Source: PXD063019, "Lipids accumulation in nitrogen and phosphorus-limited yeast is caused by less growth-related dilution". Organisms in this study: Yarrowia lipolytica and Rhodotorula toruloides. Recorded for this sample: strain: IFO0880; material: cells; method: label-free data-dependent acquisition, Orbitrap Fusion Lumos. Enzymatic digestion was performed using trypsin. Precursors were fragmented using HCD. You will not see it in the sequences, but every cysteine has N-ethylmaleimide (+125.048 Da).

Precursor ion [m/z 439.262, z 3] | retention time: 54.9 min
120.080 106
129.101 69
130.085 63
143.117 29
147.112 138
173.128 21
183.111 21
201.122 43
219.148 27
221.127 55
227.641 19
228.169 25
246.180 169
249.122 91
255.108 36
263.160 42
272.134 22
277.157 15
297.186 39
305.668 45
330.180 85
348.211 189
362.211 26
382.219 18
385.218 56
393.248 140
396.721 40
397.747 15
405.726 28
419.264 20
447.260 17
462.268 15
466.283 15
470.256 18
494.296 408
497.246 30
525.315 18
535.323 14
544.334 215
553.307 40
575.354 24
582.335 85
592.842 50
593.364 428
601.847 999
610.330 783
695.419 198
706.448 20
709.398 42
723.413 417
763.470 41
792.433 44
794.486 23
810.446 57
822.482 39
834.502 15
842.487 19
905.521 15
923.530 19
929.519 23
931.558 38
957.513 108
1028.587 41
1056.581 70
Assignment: IDRPAGIVTFVK
Est. probability: 99%
PTMs: none
Chemical formula: C61H102N16O16
Calculated mass: 1314.7660 Da
Intensity explained: 83%
Cleavages seen: 11 of 11
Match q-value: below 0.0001
Order taken from the database: none
Interpreted peaks: 120.080 immonium F | 129.101 y1-18 | 130.085 y1-17 | 147.112 y1 | 201.122 a2 | 221.127 int TF-28 | 228.169 y2-18 | 246.180 y2 | 249.122 int TF | 272.134 int DR | 277.157 b5^2+ | 297.186 y5^2+ | 305.668 b6^2+ | 362.211 b7^2+ | 382.219 int RPAG | 385.218 b3 | 393.248 y3 | 447.260 int VTFV | 462.268 b9^2+ | 466.283 y9^2+ | 494.296 y4 | 525.315 a5 | 535.323 y10-18^2+ | 544.334 y10^2+ | 553.307 b5 | 575.354 y5-18 | 582.335 a6 | 592.842 y11-18^2+ | 593.364 y5 | 601.847 y11^2+ | 610.330 b6 | 695.419 a7 | 706.448 y6 | 723.413 b7 | 763.470 y7 | 794.486 a8 | 822.482 b8 | 834.502 y8 | 905.521 b9-18 | 923.530 b9 | 931.558 y9